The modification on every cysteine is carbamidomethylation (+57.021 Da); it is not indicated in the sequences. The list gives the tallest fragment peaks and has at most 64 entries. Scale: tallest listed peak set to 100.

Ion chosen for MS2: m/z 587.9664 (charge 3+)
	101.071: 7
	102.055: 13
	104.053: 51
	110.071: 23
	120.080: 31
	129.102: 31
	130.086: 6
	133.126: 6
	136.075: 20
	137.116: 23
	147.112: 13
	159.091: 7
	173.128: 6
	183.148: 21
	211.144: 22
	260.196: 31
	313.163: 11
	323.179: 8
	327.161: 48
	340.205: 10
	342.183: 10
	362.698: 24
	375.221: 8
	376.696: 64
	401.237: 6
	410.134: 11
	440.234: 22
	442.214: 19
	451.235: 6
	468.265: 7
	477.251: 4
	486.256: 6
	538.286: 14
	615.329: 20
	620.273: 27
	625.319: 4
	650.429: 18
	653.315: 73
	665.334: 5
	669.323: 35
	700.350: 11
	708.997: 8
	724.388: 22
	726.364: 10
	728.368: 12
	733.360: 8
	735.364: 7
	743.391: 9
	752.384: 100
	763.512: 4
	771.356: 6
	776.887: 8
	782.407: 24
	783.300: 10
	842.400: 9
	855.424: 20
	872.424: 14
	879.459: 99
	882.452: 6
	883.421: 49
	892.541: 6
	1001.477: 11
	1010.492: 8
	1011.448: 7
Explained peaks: 147.11 is y1 +K, 260.20 is y2 +L, 375.22 is y3 +D, 538.29 is y4 +Y, 669.32 is y5 +M, 782.41 is y6 +L, 879.46 is y7 +P, 440.23 is y7++, 1010.49 is y8 +M, 653.32 is b5, 327.16 is b5++, 752.38 is b6 +V, 376.70 is b6++, 883.42 is b7 +M, 442.21 is b7++, 129.10 is y1-H2O, 130.09 is y1-NH3, 625.32 is a5, 724.39 is a6, 855.42 is a7, 183.15 is internal PL-CO, 211.14 is internal PL, 342.18 is internal MPL, 410.13 is internal MYD, 620.27 is internal PLMYD, 733.36 is internal PLMYDL, 102.06 is imm. E, 104.05 is imm. M, 110.07 is imm. H, 136.08 is imm. Y
Sequences that fit:
1. HRVMEVMPLMYDLK [99%]
Molecular formula: C78H128N20O20S3
Error: -0.1 ppm
Matched intensity: 72%
Backbone bonds with an ion: 9 of 13
Precursor neutral mass: 1760.877 Da

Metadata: The sample derives from Homo sapiens. The sample: extract: whole proteome; method: triplex SILAC (light/medium/heavy), basic reversed-phase fractionation, Q Exactive; silac mix: light lenalidomide 1 uM, medium lenalidomide 10 uM, heavy DMSO; fraction: 19. Digestion was done with trypsin. The fragmentation method was HCD.